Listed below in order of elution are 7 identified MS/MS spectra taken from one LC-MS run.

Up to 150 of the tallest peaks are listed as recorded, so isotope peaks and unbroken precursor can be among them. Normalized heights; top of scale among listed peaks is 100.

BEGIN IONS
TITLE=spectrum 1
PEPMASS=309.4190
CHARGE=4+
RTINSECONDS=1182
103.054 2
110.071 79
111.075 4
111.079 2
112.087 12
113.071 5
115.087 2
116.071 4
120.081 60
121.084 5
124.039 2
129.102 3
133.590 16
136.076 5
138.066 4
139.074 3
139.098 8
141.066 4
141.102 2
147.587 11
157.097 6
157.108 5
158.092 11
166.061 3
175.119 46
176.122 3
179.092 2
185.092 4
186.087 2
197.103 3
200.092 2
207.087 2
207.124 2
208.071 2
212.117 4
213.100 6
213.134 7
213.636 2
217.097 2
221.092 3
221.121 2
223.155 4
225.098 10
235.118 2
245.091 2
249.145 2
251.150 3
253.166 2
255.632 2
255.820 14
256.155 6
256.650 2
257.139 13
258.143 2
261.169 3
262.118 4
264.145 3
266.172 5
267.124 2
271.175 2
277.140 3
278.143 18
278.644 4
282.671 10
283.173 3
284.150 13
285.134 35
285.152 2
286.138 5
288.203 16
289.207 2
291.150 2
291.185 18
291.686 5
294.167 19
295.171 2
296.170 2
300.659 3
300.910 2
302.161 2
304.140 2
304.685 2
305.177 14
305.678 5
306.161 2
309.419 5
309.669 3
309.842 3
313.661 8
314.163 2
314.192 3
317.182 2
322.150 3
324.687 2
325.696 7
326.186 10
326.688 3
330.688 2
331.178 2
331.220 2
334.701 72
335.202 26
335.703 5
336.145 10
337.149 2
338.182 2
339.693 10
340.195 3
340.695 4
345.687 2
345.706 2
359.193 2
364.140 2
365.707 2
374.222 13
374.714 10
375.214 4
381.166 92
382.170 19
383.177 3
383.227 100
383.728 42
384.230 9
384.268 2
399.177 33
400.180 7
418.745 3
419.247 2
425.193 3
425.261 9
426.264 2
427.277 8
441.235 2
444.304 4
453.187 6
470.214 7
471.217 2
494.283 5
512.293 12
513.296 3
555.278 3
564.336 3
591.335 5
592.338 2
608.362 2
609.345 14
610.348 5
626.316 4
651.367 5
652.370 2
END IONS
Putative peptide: RHFNAPSHIR (90%)
Precursor mass error: -0.8 ppm | Share of listed intensity explained: 38% | Order taken from the database: R1-H2
Peak annotations:
ion	m/z
immonium H	110.071
immonium H M+1	111.075
immonium R-NH3	112.087
immonium F	120.081
immonium F M+1	121.084
b2-NH3++	139.074
b2++	147.587
y1-H2O	157.108
y1-NH3	158.092
y1	175.119
y1 M+1	176.122
b3-H2O++	212.117
y3++	213.134
y3++ M+1	213.636
b3++	221.121
y4++	256.650
a2	266.172
y2-NH3	271.175
b2-NH3	277.140
b4++	278.143
b4++ M+1	278.644
y2	288.203
y2 M+1	289.207
b2	294.167
b2 M+1	295.171
y5-H2O++	296.170
internal-PSH-H2O	304.140
y5++	305.177
y5++ M+1	305.678
prec++++	309.419
prec++++ M+1	309.669
b5++	313.661
b5++ M+1	314.163
internal-PSH	322.150
internal-SHI	338.182
internal-HFN	399.177
internal-HFN M+1	400.180
y3	425.261
y3 M+1	426.264
b3	441.235
internal-HFNA	470.214
internal-HFNA M+1	471.217
y4-H2O	494.283
y4	512.293
y4 M+1	513.296
b4	555.278
y5-H2O	591.335
y5-H2O M+1	592.338
y5	609.345
y5 M+1	610.348
b5	626.316

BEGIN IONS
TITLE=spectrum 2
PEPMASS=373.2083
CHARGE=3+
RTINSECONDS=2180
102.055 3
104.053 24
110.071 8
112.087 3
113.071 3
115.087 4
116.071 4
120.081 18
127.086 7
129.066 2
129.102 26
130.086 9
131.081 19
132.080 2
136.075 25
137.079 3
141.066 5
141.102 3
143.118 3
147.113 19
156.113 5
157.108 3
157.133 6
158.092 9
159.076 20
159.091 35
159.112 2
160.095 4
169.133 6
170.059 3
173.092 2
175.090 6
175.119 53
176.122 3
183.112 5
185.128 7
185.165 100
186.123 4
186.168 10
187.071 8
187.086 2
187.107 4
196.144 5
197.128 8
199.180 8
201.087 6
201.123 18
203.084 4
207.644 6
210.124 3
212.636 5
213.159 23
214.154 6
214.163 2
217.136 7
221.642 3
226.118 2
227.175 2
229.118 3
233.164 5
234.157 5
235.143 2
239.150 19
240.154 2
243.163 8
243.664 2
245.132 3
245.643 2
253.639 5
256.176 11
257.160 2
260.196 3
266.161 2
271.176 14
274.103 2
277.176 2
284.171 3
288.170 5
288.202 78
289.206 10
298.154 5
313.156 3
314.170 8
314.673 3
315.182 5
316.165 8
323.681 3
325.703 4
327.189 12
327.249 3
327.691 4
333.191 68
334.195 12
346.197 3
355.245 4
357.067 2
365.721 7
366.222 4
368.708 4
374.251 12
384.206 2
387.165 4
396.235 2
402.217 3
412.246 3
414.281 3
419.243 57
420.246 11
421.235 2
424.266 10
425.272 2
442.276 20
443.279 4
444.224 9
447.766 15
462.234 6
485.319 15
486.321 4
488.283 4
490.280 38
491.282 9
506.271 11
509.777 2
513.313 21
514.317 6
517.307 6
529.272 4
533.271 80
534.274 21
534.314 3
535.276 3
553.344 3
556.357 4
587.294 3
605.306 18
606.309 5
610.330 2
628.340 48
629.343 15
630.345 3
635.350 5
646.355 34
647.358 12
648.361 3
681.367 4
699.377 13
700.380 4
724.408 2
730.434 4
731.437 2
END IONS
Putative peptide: VRVSADAMLR (99%)
Precursor mass error: -3.8 ppm | Share of listed intensity explained: 39% | Order taken from the database: none
Peak annotations:
ion	m/z
immonium M	104.053
immonium R-NH3	112.087
b2-NH3++	120.081
y1-H2O	157.108
y1-NH3	158.092
y1	175.119
y1 M+1	176.122
y3++	210.124
b4-H2O++	212.636
b4++	221.642
b2-NH3	239.150
b2-NH3 M+1	240.154
y4++	245.643
b2	256.176
b5++	257.160
y2-NH3	271.176
internal-SAD	274.103
y2	288.202
y2 M+1	289.206
a3	327.249
b3	355.245
y3-NH3	402.217
a4	414.281
y3	419.243
y3 M+1	420.246
b4-H2O	424.266
b4-H2O M+1	425.272
b4	442.276
b4 M+1	443.279
a5	485.319
a5 M+1	486.321
y4	490.280
y4 M+1	491.282
y9++	509.777
b5	513.313
b5 M+1	514.317
y5-H2O	587.294
y5	605.306
y5 M+1	606.309
b6-H2O	610.330
b6	628.340
b6 M+1	629.343
b6 M+2	630.345
b7-H2O	681.367
b7	699.377
b7 M+1	700.380

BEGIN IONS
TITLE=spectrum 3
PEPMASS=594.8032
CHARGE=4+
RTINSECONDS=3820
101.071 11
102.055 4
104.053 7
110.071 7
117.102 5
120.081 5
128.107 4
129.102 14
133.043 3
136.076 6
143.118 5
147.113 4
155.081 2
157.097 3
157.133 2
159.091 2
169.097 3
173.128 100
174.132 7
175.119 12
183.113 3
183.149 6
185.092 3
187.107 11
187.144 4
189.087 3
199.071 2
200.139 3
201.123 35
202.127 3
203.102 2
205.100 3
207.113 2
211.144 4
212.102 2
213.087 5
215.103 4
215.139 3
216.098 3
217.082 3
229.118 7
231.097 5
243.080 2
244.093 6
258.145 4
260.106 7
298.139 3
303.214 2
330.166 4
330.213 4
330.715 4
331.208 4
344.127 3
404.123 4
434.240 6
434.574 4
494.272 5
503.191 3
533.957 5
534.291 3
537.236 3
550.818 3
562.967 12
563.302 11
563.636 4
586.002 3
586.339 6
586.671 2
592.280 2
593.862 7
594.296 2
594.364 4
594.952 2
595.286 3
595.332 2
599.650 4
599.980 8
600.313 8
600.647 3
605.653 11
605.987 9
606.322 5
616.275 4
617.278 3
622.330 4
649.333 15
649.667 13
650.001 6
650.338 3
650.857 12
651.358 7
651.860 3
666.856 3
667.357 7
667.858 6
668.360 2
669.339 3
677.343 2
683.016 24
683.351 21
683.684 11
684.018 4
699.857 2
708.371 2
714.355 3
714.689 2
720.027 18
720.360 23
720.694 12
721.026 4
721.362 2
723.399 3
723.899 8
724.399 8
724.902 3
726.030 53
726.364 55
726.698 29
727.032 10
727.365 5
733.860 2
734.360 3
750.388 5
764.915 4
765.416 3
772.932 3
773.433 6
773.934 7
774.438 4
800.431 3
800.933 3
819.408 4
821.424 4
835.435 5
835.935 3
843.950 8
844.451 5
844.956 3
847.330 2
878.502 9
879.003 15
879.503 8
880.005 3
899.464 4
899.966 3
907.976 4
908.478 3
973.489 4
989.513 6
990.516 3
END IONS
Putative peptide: TVETMQSALDAEVRSRNEAIR (99%)
Precursor mass error: -1.1 ppm | Share of listed intensity explained: 59% | Order taken from the database: T1-V2, A11-E12, V13-I20
Peak annotations:
ion	m/z
immonium Q	101.071
immonium E	102.055
immonium M	104.053
a2	173.128
a2 M+1	174.132
y1	175.119
b2-H2O	183.113
b2	201.123
b2 M+1	202.127
internal-ET-CO	203.102
internal-ET-H2O	213.087
internal-QS	216.098
internal-VE	229.118
internal-ET	231.097
internal-NE	244.093
internal-MQ	260.106
b3	330.166
y11+++	434.240
y11+++ M+1	434.574
y14+++	533.957
y14+++ M+1	534.291
y9++	550.818
y15+++	562.967
y15+++ M+1	563.302
y15+++ M+2	563.636
y16+++	605.653
y16+++ M+1	605.987
y16+++ M+2	606.322
y17+++	649.333
y17+++ M+1	649.667
y17+++ M+2	650.001
y17+++ M+3	650.338
y11++	650.857
y11++ M+1	651.358
y11++ M+2	651.860
y18+++	683.016
y18+++ M+1	683.351
y18+++ M+2	683.684
y18+++ M+3	684.018
y12-NH3++	699.857
y12++	708.371
y19+++	726.030
y19+++ M+1	726.364
y19+++ M+2	726.698
y19+++ M+3	727.032
y13++	764.915
y13++ M+1	765.416
y14++	800.431
y14++ M+1	800.933
y15-NH3++	835.435
y15-NH3++ M+1	835.935
y15++	843.950
y15++ M+1	844.451
y15++ M+2	844.956
y16-NH3++	899.464
y16-NH3++ M+1	899.966
y16++	907.976
y16++ M+1	908.478
y17++	973.489

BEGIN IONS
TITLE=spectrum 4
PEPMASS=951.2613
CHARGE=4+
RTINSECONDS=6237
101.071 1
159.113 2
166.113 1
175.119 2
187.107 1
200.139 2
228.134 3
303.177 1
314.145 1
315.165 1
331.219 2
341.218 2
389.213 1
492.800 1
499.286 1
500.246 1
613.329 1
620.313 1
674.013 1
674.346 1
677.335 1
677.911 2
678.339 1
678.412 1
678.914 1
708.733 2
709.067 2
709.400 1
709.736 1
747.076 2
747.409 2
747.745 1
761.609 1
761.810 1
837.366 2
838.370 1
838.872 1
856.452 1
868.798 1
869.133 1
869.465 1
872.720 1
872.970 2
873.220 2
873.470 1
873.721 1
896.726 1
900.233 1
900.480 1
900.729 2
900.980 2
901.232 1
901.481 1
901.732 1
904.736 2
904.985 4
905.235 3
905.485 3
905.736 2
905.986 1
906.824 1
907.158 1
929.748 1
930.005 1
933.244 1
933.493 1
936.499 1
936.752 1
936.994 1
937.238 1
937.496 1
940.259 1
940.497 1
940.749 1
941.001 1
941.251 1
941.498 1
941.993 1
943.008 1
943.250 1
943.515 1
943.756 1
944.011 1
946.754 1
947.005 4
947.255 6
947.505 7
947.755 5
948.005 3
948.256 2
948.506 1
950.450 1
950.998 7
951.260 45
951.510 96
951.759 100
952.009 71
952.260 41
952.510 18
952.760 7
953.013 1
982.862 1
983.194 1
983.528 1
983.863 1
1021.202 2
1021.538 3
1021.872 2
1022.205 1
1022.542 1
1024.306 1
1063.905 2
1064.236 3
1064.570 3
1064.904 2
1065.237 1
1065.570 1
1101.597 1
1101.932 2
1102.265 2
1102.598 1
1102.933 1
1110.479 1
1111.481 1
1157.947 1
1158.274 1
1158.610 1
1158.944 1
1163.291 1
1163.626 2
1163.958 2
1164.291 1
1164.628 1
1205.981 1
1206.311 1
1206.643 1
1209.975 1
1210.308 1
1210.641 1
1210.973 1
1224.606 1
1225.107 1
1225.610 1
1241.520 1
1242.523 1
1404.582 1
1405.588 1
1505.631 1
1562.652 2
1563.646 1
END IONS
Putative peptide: SVQGQLKDTQLHLDDALRGQEDLKEQLAIVERR (99%)
Precursor mass error: +0.7 ppm | Share of listed intensity explained: 76% | Order taken from the database: S1-V2, G4-Q5, T9-L11, H12-D14, A16-D22, L23-E25, Q26-E31
Peak annotations:
ion	m/z
immonium Q	101.071
a2	159.113
y2++	166.113
y1	175.119
b2	187.107
internal-QGQ	314.145
b3	315.165
y2	331.219
y8++	492.800
internal-LKEQ	499.286
b5	500.246
b6	613.329
y11++	677.911
y11++ M+1	678.412
y11++ M+2	678.914
y18+++	708.733
y18+++ M+1	709.067
y18+++ M+2	709.400
y18+++ M+3	709.736
y19+++	747.076
y19+++ M+1	747.409
y19+++ M+2	747.745
b8	856.452
y22+++	868.798
y22+++ M+1	869.133
y22+++ M+2	869.465
y30++++	872.720
y30++++ M+1	872.970
y30++++ M+2	873.220
y30++++ M+3	873.470
y31++++	904.736
y31++++ M+1	904.985
y31++++ M+2	905.235
y31++++ M+3	905.485
prec-H2O++++	946.754
prec-NH3++++	947.005
prec-NH3++++ M+1	947.255
prec-NH3++++ M+2	947.505
prec-NH3++++ M+3	947.755
prec++++	951.260
prec++++ M+1	951.510
prec++++ M+2	951.759
prec++++ M+3	952.009
y25+++	982.862
y25+++ M+1	983.194
y25+++ M+2	983.528
y25+++ M+3	983.863
y26+++	1021.202
y26+++ M+1	1021.538
y26+++ M+2	1021.872
y26+++ M+3	1022.205
y27+++	1063.905
y27+++ M+1	1064.236
y27+++ M+2	1064.570
y27+++ M+3	1064.904
y28+++	1101.597
y28+++ M+1	1101.932
y28+++ M+2	1102.265
y28+++ M+3	1102.598
b31+++	1157.947
b31+++ M+1	1158.274
b31+++ M+2	1158.610
b31+++ M+3	1158.944
y30+++	1163.291
y30+++ M+1	1163.626
y30+++ M+2	1163.958
y30+++ M+3	1164.291
y31+++	1205.981
y31+++ M+1	1206.311
y31+++ M+2	1206.643
b32+++	1209.975
b32+++ M+1	1210.308
b32+++ M+2	1210.641
b32+++ M+3	1210.973
b22++	1224.606
b22++ M+1	1225.107
b22++ M+2	1225.610

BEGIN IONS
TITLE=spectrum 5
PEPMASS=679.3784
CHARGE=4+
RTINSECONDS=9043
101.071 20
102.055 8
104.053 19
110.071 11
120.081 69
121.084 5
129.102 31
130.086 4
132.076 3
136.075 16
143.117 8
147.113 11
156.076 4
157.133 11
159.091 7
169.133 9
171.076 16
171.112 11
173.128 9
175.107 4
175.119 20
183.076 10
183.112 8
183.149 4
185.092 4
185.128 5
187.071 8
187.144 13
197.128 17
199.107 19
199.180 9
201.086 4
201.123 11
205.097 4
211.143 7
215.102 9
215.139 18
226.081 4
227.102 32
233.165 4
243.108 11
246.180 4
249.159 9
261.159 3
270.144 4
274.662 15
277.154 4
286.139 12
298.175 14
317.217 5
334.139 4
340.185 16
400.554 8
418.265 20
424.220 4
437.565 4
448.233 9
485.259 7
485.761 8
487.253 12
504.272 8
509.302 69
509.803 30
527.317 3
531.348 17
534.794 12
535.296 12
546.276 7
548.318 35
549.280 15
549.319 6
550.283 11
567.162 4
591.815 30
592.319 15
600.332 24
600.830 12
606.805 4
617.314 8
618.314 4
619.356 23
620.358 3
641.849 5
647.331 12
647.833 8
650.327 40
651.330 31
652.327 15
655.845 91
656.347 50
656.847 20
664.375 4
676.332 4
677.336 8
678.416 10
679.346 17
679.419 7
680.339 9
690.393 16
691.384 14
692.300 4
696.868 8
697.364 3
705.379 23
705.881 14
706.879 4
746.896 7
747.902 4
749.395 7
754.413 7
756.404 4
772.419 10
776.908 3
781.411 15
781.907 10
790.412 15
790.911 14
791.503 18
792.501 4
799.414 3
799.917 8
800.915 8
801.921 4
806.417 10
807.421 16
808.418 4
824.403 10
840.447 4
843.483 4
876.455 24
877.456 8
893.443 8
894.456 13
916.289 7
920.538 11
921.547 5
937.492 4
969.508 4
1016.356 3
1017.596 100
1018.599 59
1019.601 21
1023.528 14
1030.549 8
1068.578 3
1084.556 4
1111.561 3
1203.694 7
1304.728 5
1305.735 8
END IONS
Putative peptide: LGDKIHGFTVNQVTSVPELFLTAVK picked at isotope +1 (90%)
Share of listed intensity explained: 58% | Order taken from the database: L1-G2, K4-I5, G7-T9, L19-F20
Peak annotations:
ion	m/z
immonium Q	101.071
immonium E	102.055
immonium H	110.071
immonium F	120.081
immonium F M+1	121.084
y1-H2O	129.102
y1-NH3	130.086
a2	143.117
y1	147.113
internal-VP-CO	169.133
b2	171.112
internal-LT-CO	187.144
internal-VP	197.128
b4-NH3++	199.107
y4-NH3++	201.123
internal-GF	205.097
internal-LT	215.139
internal-PE	227.102
internal-LF-CO	233.165
internal-NQ	243.108
y2	246.180
internal-LF	261.159
b3	286.139
y3	317.217
internal-PEL	340.185
y4	418.265
b12+++	437.565
b9++	485.259
b9++ M+1	485.761
internal-PELF	487.253
b14+++	504.272
y9++	509.302
y9++ M+1	509.803
b5	527.317
y5	531.348
b10++	534.794
b10++ M+1	535.296
b11++	591.815
b11++ M+1	592.319
b12-NH3++	647.331
b12-NH3++ M+1	647.833
b12++	655.845
b12++ M+1	656.347
b12++ M+2	656.847
b6	664.375
b13-NH3++	696.868
b13-NH3++ M+1	697.364
b13++	705.379
b13++ M+1	705.881
b14-H2O++	746.896
b15-H2O++	790.412
b15-H2O++ M+1	790.911
y7	791.503
y7 M+1	792.501
b15++	799.414
b15++ M+1	799.917
y8	920.538
y8 M+1	921.547
b9	969.508
y9	1017.596
y9 M+1	1018.599
y9 M+2	1019.601
b10	1068.578
y11	1203.694

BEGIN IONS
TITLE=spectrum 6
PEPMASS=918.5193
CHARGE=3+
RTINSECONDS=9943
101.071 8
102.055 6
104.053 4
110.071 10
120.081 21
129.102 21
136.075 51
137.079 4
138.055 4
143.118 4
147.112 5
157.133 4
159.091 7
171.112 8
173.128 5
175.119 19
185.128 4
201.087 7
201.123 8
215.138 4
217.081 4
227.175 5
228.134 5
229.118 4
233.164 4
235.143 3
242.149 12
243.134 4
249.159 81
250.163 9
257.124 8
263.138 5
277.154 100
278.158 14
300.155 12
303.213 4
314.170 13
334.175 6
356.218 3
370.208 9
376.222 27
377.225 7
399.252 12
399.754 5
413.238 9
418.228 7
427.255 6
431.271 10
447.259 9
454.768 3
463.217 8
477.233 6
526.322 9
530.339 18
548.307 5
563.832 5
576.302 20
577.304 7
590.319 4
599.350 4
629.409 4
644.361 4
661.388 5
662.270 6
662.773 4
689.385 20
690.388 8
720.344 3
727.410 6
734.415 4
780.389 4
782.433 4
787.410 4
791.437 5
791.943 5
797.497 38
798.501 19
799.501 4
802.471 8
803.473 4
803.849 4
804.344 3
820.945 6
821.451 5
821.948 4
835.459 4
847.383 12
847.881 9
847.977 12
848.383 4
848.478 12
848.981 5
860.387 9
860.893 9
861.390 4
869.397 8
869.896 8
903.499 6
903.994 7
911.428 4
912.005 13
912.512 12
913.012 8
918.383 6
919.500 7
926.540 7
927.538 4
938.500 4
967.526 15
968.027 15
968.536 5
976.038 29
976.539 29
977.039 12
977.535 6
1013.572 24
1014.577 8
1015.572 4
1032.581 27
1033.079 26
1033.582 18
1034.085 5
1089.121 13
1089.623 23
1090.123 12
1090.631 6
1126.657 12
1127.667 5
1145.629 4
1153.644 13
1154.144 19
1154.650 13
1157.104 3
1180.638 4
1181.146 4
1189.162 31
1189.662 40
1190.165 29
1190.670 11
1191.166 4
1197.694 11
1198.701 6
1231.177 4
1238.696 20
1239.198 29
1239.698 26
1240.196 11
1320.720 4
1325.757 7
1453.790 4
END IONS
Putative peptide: IYVAELIQQLQQQALSEPAVVQKR picked at isotope +1 (90%)
Share of listed intensity explained: 84% | Order taken from the database: I1-Y2, P18-A19
Peak annotations:
ion	m/z
immonium Q	101.071
immonium E	102.055
immonium Y	136.075
immonium Y M+1	137.079
internal-VA-CO	143.118
internal-AL-CO	157.133
internal-VA	171.112
internal-LS-CO	173.128
y1	175.119
internal-AL	185.128
internal-AE	201.087
internal-LS	201.123
internal-EL-CO	215.138
internal-SE	217.081
internal-LI	227.175
internal-VQ	228.134
internal-YV-CO	235.143
internal-IQ	242.149
internal-EL	243.134
a2	249.159
a2 M+1	250.163
internal-QQ	257.124
internal-YV	263.138
b2	277.154
b2 M+1	278.158
internal-VAE	300.155
y2	303.213
internal-AEL	314.170
internal-YVA	334.175
internal-ELI	356.218
internal-IQQ	370.208
b3	376.222
b3 M+1	377.225
y7++	399.252
y7++ M+1	399.754
internal-VAEL	413.238
internal-AELI	427.255
y3	431.271
b4	447.259
y8-H2O++	454.768
internal-YVAE	463.217
y4	530.339
a5	548.307
y10++	563.832
b5	576.302
b5 M+1	577.304
y11++	599.350
y5	629.409
a6	661.388
b6	689.385
b6 M+1	690.388
y13++	727.410
y14-H2O++	782.433
y14++	791.437
y14++ M+1	791.943
y7	797.497
y7 M+1	798.501
y7 M+2	799.501
b7	802.471
b7 M+1	803.473
y15++	847.977
y15++ M+1	848.478
y15++ M+2	848.981
y16-NH3++	903.499
y16-NH3++ M+1	903.994
y16++	912.005
y16++ M+1	912.512
y16++ M+2	913.012
y8	926.540
y8 M+1	927.538
y17-NH3++	967.526
y17-NH3++ M+1	968.027
y17-NH3++ M+2	968.536
y17++	976.038
y17++ M+1	976.539
y17++ M+2	977.039
y17++ M+3	977.535
y9	1013.572
y9 M+1	1014.577
y9 M+2	1015.572
y18++	1032.581
y18++ M+1	1033.079
y18++ M+2	1033.582
y18++ M+3	1034.085
y19++	1089.121
y19++ M+1	1089.623
y19++ M+2	1090.123
y19++ M+3	1090.631
y10	1126.657
y10 M+1	1127.667
y20++	1153.644
y20++ M+1	1154.144
y20++ M+2	1154.650
y21-NH3++	1180.638
y21-NH3++ M+1	1181.146
y21++	1189.162
y21++ M+1	1189.662
y21++ M+2	1190.165
y21++ M+3	1190.670
y11	1197.694
y11 M+1	1198.701
y22++	1238.696
y22++ M+1	1239.198
y22++ M+2	1239.698
y22++ M+3	1240.196
y12	1325.757

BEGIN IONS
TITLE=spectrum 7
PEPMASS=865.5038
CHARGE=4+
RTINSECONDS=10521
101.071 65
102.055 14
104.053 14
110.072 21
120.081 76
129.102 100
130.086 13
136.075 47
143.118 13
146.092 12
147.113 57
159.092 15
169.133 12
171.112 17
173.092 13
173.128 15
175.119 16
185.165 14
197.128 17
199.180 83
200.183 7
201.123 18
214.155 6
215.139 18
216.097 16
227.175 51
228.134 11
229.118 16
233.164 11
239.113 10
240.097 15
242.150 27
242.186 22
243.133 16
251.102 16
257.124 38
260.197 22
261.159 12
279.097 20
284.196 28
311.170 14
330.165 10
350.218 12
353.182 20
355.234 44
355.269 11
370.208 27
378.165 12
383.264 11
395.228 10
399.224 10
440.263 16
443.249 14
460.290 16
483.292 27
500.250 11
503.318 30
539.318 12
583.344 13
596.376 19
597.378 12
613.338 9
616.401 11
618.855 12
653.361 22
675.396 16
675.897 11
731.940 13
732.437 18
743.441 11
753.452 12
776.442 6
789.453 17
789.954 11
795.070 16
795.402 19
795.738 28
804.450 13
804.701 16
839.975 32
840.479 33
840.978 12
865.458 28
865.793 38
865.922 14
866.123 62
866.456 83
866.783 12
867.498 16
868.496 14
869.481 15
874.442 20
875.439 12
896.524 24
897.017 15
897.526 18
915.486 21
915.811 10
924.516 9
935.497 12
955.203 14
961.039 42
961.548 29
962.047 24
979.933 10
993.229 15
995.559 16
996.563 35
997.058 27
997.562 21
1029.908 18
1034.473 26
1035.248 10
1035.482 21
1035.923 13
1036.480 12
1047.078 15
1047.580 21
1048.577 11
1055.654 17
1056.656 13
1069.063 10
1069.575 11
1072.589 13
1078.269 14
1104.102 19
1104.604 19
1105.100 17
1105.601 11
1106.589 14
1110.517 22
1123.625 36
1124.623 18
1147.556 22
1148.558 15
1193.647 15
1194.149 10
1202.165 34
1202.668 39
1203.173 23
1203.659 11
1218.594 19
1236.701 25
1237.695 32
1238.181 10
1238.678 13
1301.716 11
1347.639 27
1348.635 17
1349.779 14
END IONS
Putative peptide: LLQQLFLKAPVNTAELTDLLIQQNHIGSVIK picked at isotope +1 (90%)
Share of listed intensity explained: 61% | Order taken from the database: K8-A9, P10-V11, G27-V29
Peak annotations:
ion	m/z
immonium Q	101.071
immonium E	102.055
immonium H	110.072
immonium F	120.081
y1-H2O	129.102
y1-NH3	130.086
internal-IG-CO	143.118
y1	147.113
internal-PV-CO	169.133
internal-IG	171.112
internal-TA	173.092
internal-PV	197.128
a2	199.180
a2 M+1	200.183
internal-DL-CO	201.123
internal-LQ-CO	214.155
y4-NH3++	215.139
internal-NT	216.097
b2	227.175
internal-DL	229.118
internal-LF-CO	233.164
internal-LQ	242.150
y2-H2O	242.186
internal-EL	243.133
internal-QQ	257.124
y2	260.197
internal-LF	261.159
internal-PVN	311.170
internal-LTD	330.165
b3	355.234
internal-LQQ	370.208
internal-LTDL	443.249
internal-FLKA	460.290
b4	483.292
y5	503.318
b5	596.376
b5 M+1	597.378
y6	616.401
y11++	618.855
y12++	675.396
y12++ M+1	675.897
y13++	731.940
y13++ M+1	732.437
b6	743.441
y7	753.452
y14++	789.453
y14++ M+1	789.954
y15++	839.975
y15++ M+1	840.479
y15++ M+2	840.978
y8	867.498
y8 M+1	868.496
y16++	896.524
y17++	961.039
y17++ M+1	961.548
y17++ M+2	962.047
y9	995.559
y18++	996.563
y18++ M+1	997.058
y18++ M+2	997.562
y28+++	1035.248
y19++	1047.078
y19++ M+1	1047.580
b9	1055.654
b9 M+1	1056.656
y20++	1104.102
y20++ M+1	1104.604
y20++ M+2	1105.100
y20++ M+3	1105.601
y10-NH3	1106.589
y10	1123.625
y10 M+1	1124.623
y22-NH3++	1193.647
y22-NH3++ M+1	1194.149
y22++	1202.165
y22++ M+1	1202.668
y22++ M+2	1203.173
y11	1236.701
y11 M+1	1237.695
y24++	1301.716
y12	1349.779

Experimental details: The sample analysed here came from Homo sapiens. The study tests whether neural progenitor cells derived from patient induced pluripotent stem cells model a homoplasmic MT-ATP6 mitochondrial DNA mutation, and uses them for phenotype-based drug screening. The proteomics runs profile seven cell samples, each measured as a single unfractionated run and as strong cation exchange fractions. For digestion, trypsin was used. Dissociation method: HCD.